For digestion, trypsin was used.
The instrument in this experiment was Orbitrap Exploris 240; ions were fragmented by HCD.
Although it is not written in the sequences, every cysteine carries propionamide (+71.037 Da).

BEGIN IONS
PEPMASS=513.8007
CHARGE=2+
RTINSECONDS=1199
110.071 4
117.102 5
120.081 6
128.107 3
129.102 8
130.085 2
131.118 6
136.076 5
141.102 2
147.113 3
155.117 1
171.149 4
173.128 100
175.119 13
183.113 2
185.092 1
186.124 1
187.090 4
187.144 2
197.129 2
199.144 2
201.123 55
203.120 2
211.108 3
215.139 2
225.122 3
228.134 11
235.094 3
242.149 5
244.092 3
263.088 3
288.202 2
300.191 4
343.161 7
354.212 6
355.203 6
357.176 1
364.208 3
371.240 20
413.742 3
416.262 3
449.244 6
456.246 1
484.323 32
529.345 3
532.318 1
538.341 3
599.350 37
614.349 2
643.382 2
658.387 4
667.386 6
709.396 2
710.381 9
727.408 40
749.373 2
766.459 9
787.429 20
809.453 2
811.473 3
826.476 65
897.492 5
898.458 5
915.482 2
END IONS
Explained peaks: y1 175.119; y3 371.240; y4 484.323; y5 599.350; y6 727.408; y6^2 364.208; y7 826.476; y7^2 413.742; b2 201.123; b3 300.191; y3-17 354.212; y6-18 709.396; y6-17 710.381; y6-18^2 355.203; y7-17 809.453; b2-18 183.113; a2 173.128; VV-28 internal 171.149; PV internal 197.129; VV internal 199.144; VQ internal 228.134; QD internal 244.092; VQD internal 343.161; QDI internal 357.176; VQDI internal 456.246
Best hit: TVVQDIPVR
Probability correct: 99%
Molecular formula: C45H79N13O14; Calculated mass: 1025.5869 Da; Share of listed intensity explained: 74%; Bond coverage: 6 of 8; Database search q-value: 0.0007; Precursor neutral mass: 1025.587 Da; Cleavage: one end was not made by the enzyme; Residues the ladder does not order: T1-V2, P7-V8